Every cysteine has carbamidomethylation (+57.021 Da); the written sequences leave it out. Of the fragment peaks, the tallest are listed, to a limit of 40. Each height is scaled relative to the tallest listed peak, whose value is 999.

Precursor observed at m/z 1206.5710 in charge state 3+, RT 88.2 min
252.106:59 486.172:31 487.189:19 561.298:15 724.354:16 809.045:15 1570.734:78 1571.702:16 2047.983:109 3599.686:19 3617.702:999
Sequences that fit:
1. HGTAHTGPHGHHRPAAAAPADPAYTGTGAGAYPTTDK - uncertain, 60%
2. something unlisted - uncertain, 40%
Neutral mass: 3616.691 Da
Matched peaks: 561.298 = y5+ | 724.354 = y6+ | 1570.734 = y16+ | 2047.983 = b21+ | 3617.702 = p+

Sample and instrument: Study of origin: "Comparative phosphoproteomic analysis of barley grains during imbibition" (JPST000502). Sample conditions: organism: Hordeum vulgare; strain: Golden Promise; material: embryo; extract: phosphopeptide enrichment (HAMMOC, titania). enzyme=trypsin. Mass spectrometer: TripleTOF 5600.